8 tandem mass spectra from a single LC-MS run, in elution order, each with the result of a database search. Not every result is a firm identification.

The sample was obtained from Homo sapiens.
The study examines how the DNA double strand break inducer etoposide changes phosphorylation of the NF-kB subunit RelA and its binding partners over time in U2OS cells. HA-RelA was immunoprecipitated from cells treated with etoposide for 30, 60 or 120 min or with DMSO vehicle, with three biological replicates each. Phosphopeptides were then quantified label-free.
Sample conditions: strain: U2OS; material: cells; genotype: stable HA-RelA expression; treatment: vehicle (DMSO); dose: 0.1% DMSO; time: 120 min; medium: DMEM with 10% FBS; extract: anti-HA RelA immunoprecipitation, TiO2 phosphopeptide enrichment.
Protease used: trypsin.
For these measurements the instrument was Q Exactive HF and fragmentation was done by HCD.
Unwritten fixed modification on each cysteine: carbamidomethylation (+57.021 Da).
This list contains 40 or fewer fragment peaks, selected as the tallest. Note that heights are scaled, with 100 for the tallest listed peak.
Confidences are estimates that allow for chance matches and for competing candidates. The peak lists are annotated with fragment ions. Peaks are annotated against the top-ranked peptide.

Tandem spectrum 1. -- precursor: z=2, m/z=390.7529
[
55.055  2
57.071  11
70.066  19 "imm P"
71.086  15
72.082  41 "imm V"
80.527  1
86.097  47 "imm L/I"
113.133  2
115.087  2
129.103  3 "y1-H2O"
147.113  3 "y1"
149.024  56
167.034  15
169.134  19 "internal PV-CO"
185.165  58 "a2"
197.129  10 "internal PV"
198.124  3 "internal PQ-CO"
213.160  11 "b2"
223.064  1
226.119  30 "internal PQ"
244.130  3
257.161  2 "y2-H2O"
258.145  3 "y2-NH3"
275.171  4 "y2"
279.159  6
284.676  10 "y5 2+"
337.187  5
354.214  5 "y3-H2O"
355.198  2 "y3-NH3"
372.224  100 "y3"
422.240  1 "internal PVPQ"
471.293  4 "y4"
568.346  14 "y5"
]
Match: VLPVPQK, probability 90%
PTMs: none
Formula: C37H65N9O9
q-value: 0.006

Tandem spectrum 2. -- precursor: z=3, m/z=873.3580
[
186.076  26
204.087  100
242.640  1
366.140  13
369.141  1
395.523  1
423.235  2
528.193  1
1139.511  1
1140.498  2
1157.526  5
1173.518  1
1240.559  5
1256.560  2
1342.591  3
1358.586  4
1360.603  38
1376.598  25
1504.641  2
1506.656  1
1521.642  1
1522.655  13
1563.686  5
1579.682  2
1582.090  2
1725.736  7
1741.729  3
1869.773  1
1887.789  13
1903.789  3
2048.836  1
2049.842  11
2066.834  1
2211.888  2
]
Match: not identified

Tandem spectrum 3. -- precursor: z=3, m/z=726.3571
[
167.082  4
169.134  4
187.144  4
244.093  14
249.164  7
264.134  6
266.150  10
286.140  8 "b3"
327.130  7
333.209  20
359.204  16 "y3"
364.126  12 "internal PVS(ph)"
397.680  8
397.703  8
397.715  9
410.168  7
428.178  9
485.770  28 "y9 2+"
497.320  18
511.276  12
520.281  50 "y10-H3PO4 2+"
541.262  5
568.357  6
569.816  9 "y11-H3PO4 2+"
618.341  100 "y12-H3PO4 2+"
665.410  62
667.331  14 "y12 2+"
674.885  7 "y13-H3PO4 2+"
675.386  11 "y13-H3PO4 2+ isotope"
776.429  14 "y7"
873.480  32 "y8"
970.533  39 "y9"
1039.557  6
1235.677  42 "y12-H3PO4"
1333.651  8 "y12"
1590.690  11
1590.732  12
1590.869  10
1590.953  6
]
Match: DGLNQTTIPVS(ph)PPSTTKPSR isolated at M+1, probability 90%
PTMs: phosphorylation on S11
Formula: C89H151N26O35P

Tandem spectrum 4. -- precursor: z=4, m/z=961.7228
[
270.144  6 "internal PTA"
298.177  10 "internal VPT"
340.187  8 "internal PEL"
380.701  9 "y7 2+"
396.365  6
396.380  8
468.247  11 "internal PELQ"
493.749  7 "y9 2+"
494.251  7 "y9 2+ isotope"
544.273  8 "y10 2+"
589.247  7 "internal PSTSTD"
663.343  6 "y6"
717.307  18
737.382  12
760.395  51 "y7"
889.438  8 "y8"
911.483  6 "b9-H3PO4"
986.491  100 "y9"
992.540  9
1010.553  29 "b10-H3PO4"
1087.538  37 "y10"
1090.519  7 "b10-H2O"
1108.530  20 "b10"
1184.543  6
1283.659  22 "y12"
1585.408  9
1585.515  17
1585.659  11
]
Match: SSVKT(ph)PETVVPTAPELQPSTSTDQPVTPEPTSQATR, probability 30%; alternatively SS(ph)VKTPETVVPTAPELQPSTSTDQPVTPEPTSQATR, probability 15%; alternatively S(ph)SVKTPETVVPTAPELQPSTSTDQPVTPEPTSQATR, probability 10%; alternatively SSVKTPET(ph)VVPTAPELQPSTSTDQPVTPEPTSQATR, probability 5%; alternatively another sequence or form, probability 40%

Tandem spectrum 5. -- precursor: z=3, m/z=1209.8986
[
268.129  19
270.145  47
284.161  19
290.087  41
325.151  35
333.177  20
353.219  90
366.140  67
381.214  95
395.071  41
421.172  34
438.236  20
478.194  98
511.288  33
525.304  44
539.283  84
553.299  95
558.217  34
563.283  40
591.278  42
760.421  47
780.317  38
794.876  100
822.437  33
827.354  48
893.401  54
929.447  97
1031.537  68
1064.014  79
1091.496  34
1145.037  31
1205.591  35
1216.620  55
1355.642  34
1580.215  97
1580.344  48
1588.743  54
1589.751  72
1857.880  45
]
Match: none found

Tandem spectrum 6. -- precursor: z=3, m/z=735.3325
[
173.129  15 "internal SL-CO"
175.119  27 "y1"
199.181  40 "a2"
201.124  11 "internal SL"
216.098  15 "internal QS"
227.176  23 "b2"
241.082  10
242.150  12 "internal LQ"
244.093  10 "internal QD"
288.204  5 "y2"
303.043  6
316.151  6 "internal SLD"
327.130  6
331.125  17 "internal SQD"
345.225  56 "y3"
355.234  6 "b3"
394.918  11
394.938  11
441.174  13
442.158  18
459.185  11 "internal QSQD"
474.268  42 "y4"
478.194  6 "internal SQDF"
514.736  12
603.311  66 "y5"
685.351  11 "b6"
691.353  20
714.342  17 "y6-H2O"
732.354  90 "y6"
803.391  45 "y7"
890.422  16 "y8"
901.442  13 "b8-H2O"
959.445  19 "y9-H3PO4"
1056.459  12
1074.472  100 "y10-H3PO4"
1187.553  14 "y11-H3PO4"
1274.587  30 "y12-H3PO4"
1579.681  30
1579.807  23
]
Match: ILQSQDFSLDS(ph)SAEEEGLR, probability 98%
PTMs: phosphorylation on S11
Formula: C89H143N24O39P

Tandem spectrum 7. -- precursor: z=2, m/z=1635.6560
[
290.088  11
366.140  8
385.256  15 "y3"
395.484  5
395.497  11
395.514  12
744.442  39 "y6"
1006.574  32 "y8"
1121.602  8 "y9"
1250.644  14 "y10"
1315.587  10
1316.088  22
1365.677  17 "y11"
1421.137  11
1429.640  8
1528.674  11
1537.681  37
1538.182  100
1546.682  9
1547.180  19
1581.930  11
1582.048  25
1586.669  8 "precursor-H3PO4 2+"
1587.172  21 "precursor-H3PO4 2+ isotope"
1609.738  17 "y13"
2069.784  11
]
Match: T(ph)DEVPAGGSRS(ph)EAEDEDDEDYVPYVPLR, probability 30%; alternatively T(ph)DEVPAGGS(ph)RSEAEDEDDEDYVPYVPLR, probability 30%; alternatively TDEVPAGGS(ph)RS(ph)EAEDEDDEDYVPYVPLR, probability 25%

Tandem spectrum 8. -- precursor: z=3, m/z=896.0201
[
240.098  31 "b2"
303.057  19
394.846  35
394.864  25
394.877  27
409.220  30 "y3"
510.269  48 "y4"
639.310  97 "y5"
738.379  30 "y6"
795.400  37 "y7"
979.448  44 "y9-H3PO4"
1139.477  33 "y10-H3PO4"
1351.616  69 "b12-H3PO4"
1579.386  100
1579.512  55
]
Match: (pyro)-QQIDELRDS(ph)DSVCDS(ph)GVETSFR, probability 45%; alternatively (pyro)-QQIDELRDSDS(ph)VCDS(ph)GVETSFR, probability 40%